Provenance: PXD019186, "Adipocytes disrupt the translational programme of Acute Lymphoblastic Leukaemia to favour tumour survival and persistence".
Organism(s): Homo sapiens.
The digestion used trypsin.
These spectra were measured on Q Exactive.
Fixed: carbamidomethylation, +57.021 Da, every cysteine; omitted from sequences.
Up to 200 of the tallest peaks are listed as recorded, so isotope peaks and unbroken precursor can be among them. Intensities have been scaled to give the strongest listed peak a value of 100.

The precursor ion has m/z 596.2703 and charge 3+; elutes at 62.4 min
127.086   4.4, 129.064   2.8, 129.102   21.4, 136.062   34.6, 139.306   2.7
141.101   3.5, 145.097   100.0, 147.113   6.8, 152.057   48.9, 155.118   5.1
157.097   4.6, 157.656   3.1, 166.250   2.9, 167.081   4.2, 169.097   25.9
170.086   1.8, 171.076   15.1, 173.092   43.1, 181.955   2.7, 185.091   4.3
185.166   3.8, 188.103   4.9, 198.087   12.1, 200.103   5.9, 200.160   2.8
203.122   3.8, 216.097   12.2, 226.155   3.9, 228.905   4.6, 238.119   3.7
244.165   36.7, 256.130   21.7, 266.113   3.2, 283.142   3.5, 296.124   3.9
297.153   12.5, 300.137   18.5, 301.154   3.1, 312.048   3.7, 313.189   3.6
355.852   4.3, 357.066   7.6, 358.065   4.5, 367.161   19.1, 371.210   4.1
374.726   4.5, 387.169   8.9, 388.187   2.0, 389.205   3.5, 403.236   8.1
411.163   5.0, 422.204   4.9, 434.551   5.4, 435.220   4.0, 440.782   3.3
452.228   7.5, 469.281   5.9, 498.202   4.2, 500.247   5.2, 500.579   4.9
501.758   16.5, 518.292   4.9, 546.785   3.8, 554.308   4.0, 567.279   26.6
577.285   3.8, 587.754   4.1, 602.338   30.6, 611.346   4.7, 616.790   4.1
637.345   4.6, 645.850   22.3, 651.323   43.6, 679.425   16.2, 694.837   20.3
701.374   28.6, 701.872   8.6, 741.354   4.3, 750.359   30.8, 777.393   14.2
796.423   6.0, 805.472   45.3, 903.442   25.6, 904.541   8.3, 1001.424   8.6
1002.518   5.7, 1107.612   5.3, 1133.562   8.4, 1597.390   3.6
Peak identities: 145.097 = a2; 651.323 = y12-H3PO4^2+; 173.092 = b2; 244.165 = y2; 567.279 = y10-H3PO4^2+; 169.097 = int PA; 903.442 = y8-H3PO4; 256.130 = int SPA; 129.102 = y1-H2O; 694.837 = y13-H3PO4^2+; 300.137 = int PAM; 501.758 = y9-H3PO4^2+; 679.425 = y6-H3PO4; 777.393 = y6; 216.097 = int QS; 198.087 = int QS-H2O; 387.169 = int SPAM; 1001.424 = y8; 1133.562 = y10-H3PO4; 452.228 = y8-H3PO4^2+; 147.113 = y1; 469.281 = y4-H3PO4; 200.103 = int AQ; 1002.518 = y9-H3PO4; 411.163 = y3; 188.103 = int QS-CO; 157.097 = y3-H3PO4^2+; 185.091 = int SP; 167.081 = int SP-H2O; 226.155 = y2-H2O; 238.119 = int SPA-H2O; 313.189 = y3-H3PO4; 141.101 = int PA-CO; 389.205 = y6^2+; 283.142 = b3-H2O; 301.154 = b3; 388.187 = b4
Peptide matches:
1. TAQSPAMVGS[+79.9663]PIRS[+79.9663]PK | very high, 99%
Calculated monoisotopic mass: 1785.7886 Da; Intensity explained: 54%; Bonds covered: 8 of 15; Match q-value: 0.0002; Neutral mass: 1785.789 Da